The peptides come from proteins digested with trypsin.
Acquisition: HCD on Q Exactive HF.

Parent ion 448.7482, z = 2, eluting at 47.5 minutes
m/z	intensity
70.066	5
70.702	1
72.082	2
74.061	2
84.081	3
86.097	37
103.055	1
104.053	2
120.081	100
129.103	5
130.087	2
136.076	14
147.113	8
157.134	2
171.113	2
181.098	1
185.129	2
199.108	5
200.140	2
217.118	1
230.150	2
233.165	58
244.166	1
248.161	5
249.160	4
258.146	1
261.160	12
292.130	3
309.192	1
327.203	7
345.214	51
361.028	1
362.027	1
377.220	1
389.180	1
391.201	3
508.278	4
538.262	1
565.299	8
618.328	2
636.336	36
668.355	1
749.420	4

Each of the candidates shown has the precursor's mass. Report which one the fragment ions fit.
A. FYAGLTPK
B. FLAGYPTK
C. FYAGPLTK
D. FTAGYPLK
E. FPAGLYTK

B
Matching the b and y ions to the spectrum gives 4 for A, 8 for B, 3 for C, 2 for D and 3 for E.

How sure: firm, 99%
Assignments: 70.07 is immonium P, 74.06 is immonium T, 84.08 is immonium K-NH3, 86.10 is immonium L/I, 120.08 is immonium F, 129.10 is y1-H2O, 130.09 is y1-NH3, 136.08 is immonium Y, 147.11 is y1, 157.13 is int LA-CO, 171.11 is int PT-CO, 181.10 is int PT-H2O, 185.13 is int LA, 199.11 is int PT, 230.15 is y2-H2O, 233.17 is a2, 248.16 is y2, 261.16 is b2, 292.13 is int AGY, 327.20 is y3-H2O, 345.21 is y3, 389.18 is int AGYP, 508.28 is y4, 565.30 is y5, 618.33 is y6-H2O, 636.34 is y6, 749.42 is y7